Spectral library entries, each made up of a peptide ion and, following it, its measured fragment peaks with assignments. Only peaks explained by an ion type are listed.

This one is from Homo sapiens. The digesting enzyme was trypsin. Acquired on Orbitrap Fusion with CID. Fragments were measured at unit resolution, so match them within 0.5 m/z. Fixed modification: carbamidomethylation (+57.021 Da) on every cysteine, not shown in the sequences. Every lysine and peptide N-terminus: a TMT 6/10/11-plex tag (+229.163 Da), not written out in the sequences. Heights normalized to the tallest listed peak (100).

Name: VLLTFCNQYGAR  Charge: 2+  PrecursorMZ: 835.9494
[
301.24 [22] "a1"
329.26 [56] "b1"
442.28 [41] "b2"
555.34 [45] "b3"
638.40 [12] "b4-18"
656.43 [33] "b4"
708.26 [19] "y6"
827.01 [70] "precursor-18^2+"
868.31 [39] "y7"
1015.19 [44] "y8"
1077.35 [14] "b7"
1116.14 [72] "y9"
1117.02 [26] "y9 iso1"
1229.22 [58] "y10"
1230.14 [15] "y10 iso1"
1342.50 [100] "y11"
1343.51 [28] "y11 iso1"
]
Est. probability: 0.99

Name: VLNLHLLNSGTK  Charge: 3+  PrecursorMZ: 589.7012
[
376.34 [11] "y1"
377.36 [3] "y1 iso1"
403.94 [92] "b5^2+"
460.47 [100] "b6^2+"
477.35 [9] "y2"
517.17 [56] "b7^2+"
534.36 [19] "y3"
535.34 [4] "y3 iso1"
556.33 [5] "b3"
574.19 [52] "b8^2+"
583.75 [12] "precursor-18^3+"
617.55 [19] "b9^2+"
621.38 [22] "y4"
622.53 [4] "y4 iso1"
636.99 [9] "b10-18^2+"
669.39 [28] "b4"
670.56 [7] "b4 iso1"
696.53 [5] "b11^2+"
718.34 [8] "y5-17"
719.37 [3] "y5-17 iso1"
735.36 [45] "y5"
736.54 [8] "y5 iso1"
848.35 [27] "y6"
]
Est. probability: 0.99

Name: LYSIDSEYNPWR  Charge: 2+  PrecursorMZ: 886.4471
[
343.34 [16] "b1"
441.27 [11] "y3-17"
458.31 [11] "y3"
506.26 [15] "b2"
593.26 [12] "b3"
706.35 [12] "b4"
735.35 [32] "y5"
821.35 [77] "b5"
822.48 [12] "b5 iso1"
877.41 [28] "precursor-18^2+"
951.43 [100] "y7"
1037.31 [27] "b7"
1066.33 [23] "y8"
1179.29 [12] "y9"
1200.29 [10] "b8"
1266.33 [20] "y10"
1314.50 [29] "b9"
1429.64 [40] "y11"
1430.63 [9] "y11 iso1"
]
Est. probability: 0.99

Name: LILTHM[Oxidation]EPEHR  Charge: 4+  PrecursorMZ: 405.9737
[
175.15 [12] "y1"
269.74 [44] "y4^2+"
312.24 [52] "y2"
343.32 [19] "b1"
456.28 [83] "b2"
476.40 [83] "y7^2+"
526.98 [95] "y8^2+"
538.25 [12] "y4"
542.52 [100] "b7^2+"
569.31 [36] "b3"
570.40 [11] "b3 iso1"
655.39 [12] "b9^2+"
]
Est. probability: 0.99